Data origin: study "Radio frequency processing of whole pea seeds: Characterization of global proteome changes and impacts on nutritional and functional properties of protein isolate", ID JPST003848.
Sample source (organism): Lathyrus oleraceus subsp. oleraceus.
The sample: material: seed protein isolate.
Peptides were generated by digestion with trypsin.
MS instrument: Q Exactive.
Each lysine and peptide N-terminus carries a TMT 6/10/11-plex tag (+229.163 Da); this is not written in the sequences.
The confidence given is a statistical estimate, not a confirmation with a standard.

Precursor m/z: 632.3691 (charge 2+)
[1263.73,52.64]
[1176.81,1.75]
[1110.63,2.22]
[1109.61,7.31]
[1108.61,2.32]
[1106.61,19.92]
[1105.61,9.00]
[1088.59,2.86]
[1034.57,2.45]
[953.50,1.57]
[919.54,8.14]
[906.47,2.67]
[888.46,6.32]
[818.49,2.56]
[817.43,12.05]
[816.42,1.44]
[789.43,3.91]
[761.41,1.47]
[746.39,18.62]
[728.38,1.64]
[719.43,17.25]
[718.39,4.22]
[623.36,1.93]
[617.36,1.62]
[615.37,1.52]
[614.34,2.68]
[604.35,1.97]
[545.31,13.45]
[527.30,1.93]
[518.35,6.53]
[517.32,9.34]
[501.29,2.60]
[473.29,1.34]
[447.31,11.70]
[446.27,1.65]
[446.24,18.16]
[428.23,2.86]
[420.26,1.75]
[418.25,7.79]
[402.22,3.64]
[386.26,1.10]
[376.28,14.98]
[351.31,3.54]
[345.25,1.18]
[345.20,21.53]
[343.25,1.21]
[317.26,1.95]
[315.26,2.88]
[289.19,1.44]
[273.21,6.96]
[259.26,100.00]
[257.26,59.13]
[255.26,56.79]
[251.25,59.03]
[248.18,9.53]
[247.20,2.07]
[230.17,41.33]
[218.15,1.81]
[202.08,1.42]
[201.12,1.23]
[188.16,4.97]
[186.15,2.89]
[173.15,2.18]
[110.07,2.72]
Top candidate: DTVSNAAK
Reliability: confident
Modifications: only the fixed ones
Formula: C48[13C]8H96N12[15N]2O18
Calculated mass: 1262.7236 Da
Mass error: +0.0 ppm
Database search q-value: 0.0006
From protein: Seed biotin-containing protein SBP65 (KIW84_057599, A0A9D4X1H4)
Taxon: Pisum sativum
Neutral mass: 1262.724 Da
Explained peaks:
230.17,whole tag
345.20,b1
376.28,y1
418.25,a2
428.23,b2-H2O
446.24,b2
447.31,y2
517.32,a3
518.35,y3
527.30,b3-H2O
545.31,b3
614.34,b4-H2O
615.37,y4-NH3
623.36,precursor-H2O++
718.39,a5
719.43,y5
728.38,b5-H2O
746.39,b5
789.43,a6
817.43,b6
818.49,y6
888.46,b7
919.54,y7
1263.73,precursor